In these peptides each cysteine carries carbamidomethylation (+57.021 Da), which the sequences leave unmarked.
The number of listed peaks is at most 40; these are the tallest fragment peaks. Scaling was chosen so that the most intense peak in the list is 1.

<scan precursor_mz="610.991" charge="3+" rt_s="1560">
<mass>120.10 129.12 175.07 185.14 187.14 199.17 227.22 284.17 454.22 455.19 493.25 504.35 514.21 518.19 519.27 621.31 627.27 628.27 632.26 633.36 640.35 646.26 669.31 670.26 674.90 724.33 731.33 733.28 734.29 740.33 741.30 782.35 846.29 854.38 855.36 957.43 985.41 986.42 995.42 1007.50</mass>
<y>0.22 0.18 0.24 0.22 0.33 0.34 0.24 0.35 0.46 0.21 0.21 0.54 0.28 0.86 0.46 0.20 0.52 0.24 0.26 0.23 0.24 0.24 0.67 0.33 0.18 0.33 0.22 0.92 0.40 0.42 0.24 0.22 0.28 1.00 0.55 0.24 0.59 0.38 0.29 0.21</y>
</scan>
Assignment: LREDLINMLSQPM[Oxidation]VR [high, 99%]
Modified residues: oxidation on M13; Molecular formula: C77H135N23O24S2; Monoisotopic mass: 1829.9492 Da; Bond coverage: 9 of 14; Source protein: LD24721p (Sgt, Q9VJD4); Residues: 240-254; Neutral mass: 1829.951 Da; Residues whose order the peaks leave open: L1-D4, P12-V14
Annotation: 175.07 y1+ | 493.25 b8++ | 514.21 b4+ | 518.19 y4+ | 627.27 b5+ | 646.26 y5+ | 733.28 y6+ | 734.29 y6+ 13C | 740.33 b6+ | 741.30 b6+ 13C | 846.29 y7+ | 854.38 b7+ | 855.36 b7+ 13C | 985.41 b8+ | 986.42 b8+ 13C

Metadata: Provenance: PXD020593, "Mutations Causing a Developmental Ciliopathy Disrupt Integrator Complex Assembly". Species listed for the study: Drosophila melanogaster and Homo sapiens. Cleaved with trypsin. Instrument: Orbitrap Fusion. Fragment m/z values are accurate only to about 0.5.